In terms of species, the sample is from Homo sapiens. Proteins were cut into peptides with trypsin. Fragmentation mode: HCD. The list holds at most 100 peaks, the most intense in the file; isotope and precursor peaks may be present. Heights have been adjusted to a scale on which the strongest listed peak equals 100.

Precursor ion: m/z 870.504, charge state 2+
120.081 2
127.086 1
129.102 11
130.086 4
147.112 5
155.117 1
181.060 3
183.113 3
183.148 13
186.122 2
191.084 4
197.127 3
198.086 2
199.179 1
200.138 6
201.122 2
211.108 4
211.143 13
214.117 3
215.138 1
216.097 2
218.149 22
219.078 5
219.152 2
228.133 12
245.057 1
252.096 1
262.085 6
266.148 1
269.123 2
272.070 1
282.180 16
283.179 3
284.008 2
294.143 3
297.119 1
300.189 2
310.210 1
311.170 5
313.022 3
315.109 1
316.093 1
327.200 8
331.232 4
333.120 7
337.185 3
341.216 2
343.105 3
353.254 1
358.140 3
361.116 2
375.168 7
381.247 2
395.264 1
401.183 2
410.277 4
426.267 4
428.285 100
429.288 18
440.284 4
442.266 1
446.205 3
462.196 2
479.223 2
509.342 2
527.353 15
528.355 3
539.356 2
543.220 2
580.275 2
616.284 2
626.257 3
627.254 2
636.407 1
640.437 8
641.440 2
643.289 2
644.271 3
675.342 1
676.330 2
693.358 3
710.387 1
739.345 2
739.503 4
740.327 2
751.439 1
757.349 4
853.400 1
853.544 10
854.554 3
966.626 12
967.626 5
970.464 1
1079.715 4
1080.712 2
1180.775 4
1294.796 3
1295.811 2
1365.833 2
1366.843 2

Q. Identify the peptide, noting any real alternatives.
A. LNM(+15.99)ANTLINVIVPLAK (high, 99%)

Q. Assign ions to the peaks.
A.
129.102 y1-H2O
130.086 y1-NH3
147.112 y1
183.148 int. PL-CO
186.122 int. NV-CO
191.084 int. M(+15.99)A-CO
197.127 int. VP
198.086 int. NT-H2O
200.138 a2
201.122 y2-NH3
211.108 b2-NH3
211.143 int. PL
214.117 int. NV
215.138 int. TL
216.097 int. NT
218.149 y2
219.078 int. M(+15.99)A
219.152 y2+i
228.133 b2
262.085 int. NM(+15.99)
282.180 int. PLA
310.210 int. IVP
311.170 b3-CH4SO
327.200 int. INV
331.232 y3
333.120 int. NM(+15.99)A
341.216 int. LIN
358.140 b3-NH3
375.168 b3
381.247 int. VPLA
410.277 y4-H2O
426.267 int. NVIV
428.285 y4
429.288 y4+i
440.284 int. LINV
442.266 int. NTLI
446.205 b4
527.353 y5
528.355 y5+i
543.220 b5-NH3
640.437 y6
641.440 y6+i
643.289 b6-H2O
644.271 b6-NH3
739.503 y7
757.349 b7-NH3
853.544 y8
854.554 y8+i
966.626 y9
967.626 y9+i
1079.715 y10
1080.712 y10+i
1294.796 y12
1365.833 y13
1366.843 y13+i

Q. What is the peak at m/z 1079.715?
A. What appears at m/z 1079.715 is y10, namely the last 10 residues (LINVIVPLAK), charge 1+.

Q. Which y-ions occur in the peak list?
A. y1, y2, y3, y4, y5, y6, y7, y8, y9, y10, y12 and y13.

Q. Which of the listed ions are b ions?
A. b2, b3 and b4.